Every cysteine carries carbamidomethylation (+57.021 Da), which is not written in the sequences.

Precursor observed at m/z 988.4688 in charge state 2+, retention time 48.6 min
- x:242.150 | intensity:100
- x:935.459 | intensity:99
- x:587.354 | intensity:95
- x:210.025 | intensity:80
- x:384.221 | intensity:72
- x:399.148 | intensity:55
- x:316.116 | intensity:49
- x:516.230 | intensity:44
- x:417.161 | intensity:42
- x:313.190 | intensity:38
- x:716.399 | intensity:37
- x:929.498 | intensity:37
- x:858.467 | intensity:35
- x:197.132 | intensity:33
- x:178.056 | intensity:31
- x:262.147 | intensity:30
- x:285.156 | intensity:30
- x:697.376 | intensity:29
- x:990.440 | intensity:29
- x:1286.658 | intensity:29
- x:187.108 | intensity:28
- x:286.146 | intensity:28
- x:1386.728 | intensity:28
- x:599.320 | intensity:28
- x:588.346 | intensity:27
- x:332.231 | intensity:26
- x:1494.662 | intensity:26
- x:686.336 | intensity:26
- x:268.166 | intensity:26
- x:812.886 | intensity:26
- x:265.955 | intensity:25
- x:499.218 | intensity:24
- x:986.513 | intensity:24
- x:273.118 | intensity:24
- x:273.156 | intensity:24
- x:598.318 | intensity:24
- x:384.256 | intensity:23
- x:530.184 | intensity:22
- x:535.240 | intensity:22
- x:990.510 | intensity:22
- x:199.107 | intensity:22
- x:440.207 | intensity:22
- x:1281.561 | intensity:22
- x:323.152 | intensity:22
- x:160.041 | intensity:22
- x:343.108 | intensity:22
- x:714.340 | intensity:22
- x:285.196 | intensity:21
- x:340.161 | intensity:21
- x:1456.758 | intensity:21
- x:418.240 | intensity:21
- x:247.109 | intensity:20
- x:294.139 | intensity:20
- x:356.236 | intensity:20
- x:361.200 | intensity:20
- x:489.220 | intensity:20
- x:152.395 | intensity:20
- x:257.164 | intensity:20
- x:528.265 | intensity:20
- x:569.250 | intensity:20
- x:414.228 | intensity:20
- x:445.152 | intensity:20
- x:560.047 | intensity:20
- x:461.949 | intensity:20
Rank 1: AAVAAVDVDNDPYGEAGVSR
Posterior probability: 90%
Modifications: none
Calculated monoisotopic mass: 1974.9283 Da
Precursor error: -2.7 ppm
Share of listed intensity explained: 21%
Species: Chlamydomonas reinhardtii
Fragment matches:
242.150  b(3)
262.147  y(2)
313.190  b(4)
384.221  b(5)
418.240  y(4)
598.318  b(7)
697.376  b(8)
935.459  y(9)

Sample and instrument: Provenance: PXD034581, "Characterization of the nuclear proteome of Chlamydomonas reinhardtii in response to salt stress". Sample: Chlamydomonas reinhardtii. Experimental condition: strain: CC-503 cw92 mt+; material: cells; extract: nuclear proteins; medium: TAP medium; time: 24 h. The peptides result from digestion with trypsin. For these measurements the instrument was maXis.